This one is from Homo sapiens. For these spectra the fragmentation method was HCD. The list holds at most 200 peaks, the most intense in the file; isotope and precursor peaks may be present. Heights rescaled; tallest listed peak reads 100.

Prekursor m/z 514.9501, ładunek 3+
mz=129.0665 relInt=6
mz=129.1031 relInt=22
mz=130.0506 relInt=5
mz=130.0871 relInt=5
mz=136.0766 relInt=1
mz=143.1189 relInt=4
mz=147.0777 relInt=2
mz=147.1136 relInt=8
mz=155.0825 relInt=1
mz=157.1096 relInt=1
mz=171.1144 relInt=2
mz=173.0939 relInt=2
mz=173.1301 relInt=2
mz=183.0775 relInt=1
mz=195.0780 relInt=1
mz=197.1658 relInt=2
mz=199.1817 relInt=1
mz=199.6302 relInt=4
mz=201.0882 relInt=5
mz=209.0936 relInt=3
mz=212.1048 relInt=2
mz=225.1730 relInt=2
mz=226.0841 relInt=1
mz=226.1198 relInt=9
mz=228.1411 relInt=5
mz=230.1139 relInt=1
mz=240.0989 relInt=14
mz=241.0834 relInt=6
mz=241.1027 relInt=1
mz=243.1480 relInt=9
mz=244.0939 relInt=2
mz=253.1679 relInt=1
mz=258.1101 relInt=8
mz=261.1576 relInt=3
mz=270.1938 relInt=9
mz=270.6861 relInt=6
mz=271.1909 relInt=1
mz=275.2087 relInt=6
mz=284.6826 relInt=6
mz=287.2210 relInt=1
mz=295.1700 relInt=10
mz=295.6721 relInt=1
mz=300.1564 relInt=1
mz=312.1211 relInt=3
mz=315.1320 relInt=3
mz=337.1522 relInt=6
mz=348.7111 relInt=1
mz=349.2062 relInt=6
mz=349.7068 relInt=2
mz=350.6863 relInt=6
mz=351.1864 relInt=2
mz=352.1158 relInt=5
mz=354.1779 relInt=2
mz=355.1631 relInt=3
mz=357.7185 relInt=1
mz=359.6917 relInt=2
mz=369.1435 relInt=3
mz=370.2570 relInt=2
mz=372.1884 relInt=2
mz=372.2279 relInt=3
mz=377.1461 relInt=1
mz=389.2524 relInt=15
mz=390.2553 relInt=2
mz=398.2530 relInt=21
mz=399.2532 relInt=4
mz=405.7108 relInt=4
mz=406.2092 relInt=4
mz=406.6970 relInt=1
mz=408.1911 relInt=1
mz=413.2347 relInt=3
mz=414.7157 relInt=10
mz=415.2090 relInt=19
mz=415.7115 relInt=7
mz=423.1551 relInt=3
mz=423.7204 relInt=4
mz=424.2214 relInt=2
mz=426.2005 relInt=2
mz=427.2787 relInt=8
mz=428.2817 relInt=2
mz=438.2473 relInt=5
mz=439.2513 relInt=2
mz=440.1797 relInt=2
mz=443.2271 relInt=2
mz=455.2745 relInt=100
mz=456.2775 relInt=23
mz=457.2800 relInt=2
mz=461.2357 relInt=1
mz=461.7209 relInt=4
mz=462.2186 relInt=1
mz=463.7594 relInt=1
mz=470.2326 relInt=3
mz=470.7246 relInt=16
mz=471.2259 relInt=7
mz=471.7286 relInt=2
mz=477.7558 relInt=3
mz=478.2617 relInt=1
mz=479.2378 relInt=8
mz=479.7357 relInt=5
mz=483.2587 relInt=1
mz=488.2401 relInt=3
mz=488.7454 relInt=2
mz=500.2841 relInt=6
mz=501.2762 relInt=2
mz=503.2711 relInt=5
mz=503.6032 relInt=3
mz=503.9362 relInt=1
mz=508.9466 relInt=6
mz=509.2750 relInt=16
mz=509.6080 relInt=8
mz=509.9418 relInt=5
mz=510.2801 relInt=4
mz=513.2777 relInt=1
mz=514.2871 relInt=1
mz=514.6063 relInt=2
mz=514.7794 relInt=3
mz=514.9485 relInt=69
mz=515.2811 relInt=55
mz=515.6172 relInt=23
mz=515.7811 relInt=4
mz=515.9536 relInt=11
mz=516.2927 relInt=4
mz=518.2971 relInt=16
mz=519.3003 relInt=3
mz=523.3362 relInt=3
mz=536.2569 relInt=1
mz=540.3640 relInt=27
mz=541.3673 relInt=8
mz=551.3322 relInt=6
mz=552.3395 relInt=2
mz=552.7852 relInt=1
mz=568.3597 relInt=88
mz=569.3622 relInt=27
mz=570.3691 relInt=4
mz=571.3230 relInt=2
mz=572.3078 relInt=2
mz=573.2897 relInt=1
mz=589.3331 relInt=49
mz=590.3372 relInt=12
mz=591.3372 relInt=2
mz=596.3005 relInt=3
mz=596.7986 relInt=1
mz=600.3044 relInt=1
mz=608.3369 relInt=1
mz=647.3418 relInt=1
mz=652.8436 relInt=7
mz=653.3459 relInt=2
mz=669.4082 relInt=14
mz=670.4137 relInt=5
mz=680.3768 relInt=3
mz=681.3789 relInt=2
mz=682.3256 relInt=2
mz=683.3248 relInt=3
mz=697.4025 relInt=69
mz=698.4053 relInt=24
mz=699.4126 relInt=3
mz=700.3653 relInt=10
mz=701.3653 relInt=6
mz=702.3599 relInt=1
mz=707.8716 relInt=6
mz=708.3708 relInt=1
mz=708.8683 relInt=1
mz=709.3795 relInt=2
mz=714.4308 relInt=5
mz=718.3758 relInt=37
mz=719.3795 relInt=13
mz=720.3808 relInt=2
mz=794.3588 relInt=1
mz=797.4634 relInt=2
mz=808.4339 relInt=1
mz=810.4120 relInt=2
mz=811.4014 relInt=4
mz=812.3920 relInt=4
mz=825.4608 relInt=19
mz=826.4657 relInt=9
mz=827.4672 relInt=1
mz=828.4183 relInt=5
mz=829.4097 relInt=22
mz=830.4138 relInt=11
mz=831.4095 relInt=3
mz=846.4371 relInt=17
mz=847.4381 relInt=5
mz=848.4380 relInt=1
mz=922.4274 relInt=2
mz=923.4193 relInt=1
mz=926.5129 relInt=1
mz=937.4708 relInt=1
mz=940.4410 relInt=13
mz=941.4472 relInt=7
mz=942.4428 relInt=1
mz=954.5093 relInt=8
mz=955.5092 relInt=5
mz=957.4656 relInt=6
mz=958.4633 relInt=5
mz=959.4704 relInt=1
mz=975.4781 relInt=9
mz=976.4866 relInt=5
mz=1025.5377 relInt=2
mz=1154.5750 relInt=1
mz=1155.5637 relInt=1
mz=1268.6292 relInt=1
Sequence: RLQGLEQEAENKK (99%)
Monoisotopic mass: 1541.8162 Da
Mass error: +8.0 ppm
Share of listed intensity explained: 84%
Cleavages seen: 11 of 12
Precursor neutral mass: 1541.828 Da
Order not shown by the fragments: R1-L2
Fragment annotation:
y1-H2O	129.1031
y1-NH3	130.0871
int GL-CO	143.1189
y1	147.1136
int GL	171.1144
int EA-CO	173.0939
int EA-H2O	183.0775
b3²⁺	199.6302
int EA	201.0882
int EN-H2O	226.0841
b4²⁺	228.1411
int EQ-CO	230.1139
int EQ-H2O	240.0989
int EQ-H2O isotope	241.1027
int NK	243.1480
int EN	244.0939
b2-NH3	253.1679
int EQ	258.1101
b2	270.1938
y2	275.2087
b5²⁺	284.6826
y5²⁺	295.1700
y5²⁺ isotope	295.6721
int GLE	300.1564
int AEN	315.1320
b6²⁺	349.2062
b6²⁺ isotope	349.7068
y6-H2O²⁺	350.6863
y6-H2O²⁺ isotope	351.1864
int ENK-H2O	354.1779
y6²⁺	359.6917
a3	370.2570
int ENK	372.1884
y3-NH3	372.2279
y3	389.2524
y3 isotope	390.2553
b3	398.2530
b3 isotope	399.2532
b7²⁺	413.2347
y7-H2O²⁺	414.7157
y7-NH3²⁺	415.2090
y7-NH3²⁺ isotope	415.7115
y7²⁺	423.7204
y7²⁺ isotope	424.2214
a4	427.2787
a4 isotope	428.2817
b4-NH3	438.2473
b4-NH3 isotope	439.2513
int AENK	443.2271
b4	455.2745
b4 isotope	456.2775
b4 2nd isotope	457.2800
b8²⁺	477.7558
b8²⁺ isotope	478.2617
y8-H2O²⁺	479.2378
y8-H2O²⁺ isotope	479.7357
y8²⁺	488.2401
y8²⁺ isotope	488.7454
y4-H2O	500.2841
p-H2O³⁺	508.9466
p-NH3³⁺	509.2750
p-NH3³⁺ isotope	509.6080
p-NH3³⁺ 2nd isotope	509.9418
p-NH3³⁺ 3rd isotope	510.2801
b9²⁺	513.2777
p³⁺	514.9485
p³⁺ isotope	515.2811
p³⁺ 2nd isotope	515.6172
p³⁺ 3rd isotope	515.9536
y4	518.2971
y4 isotope	519.3003
a5	540.3640
a5 isotope	541.3673
b5-NH3	551.3322
b5-NH3 isotope	552.3395
b5	568.3597
b5 isotope	569.3622
b5 2nd isotope	570.3691
y5-H2O	571.3230
y5-NH3	572.3078
y5	589.3331
y5 isotope	590.3372
y5 2nd isotope	591.3372
a6	669.4082
a6 isotope	670.4137
b6-NH3	680.3768
b6-NH3 isotope	681.3789
b6	697.4025
b6 isotope	698.4053
b6 2nd isotope	699.4126
y6-H2O	700.3653
y6-H2O isotope	701.3653
y6	718.3758
y6 isotope	719.3795
y6 2nd isotope	720.3808
a7	797.4634
b7-NH3	808.4339
b7	825.4608
b7 isotope	826.4657
b7 2nd isotope	827.4672
y7-H2O	828.4183
y7-NH3	829.4097
y7-NH3 isotope	830.4138
y7	846.4371
y7 isotope	847.4381
y7 2nd isotope	848.4380
a8	926.5129
b8-NH3	937.4708
b8	954.5093
b8 isotope	955.5092
y8-H2O	957.4656
y8-H2O isotope	958.4633
y8-H2O 2nd isotope	959.4704
y8	975.4781
y8 isotope	976.4866
b9	1025.5377
b10	1154.5750
b11	1268.6292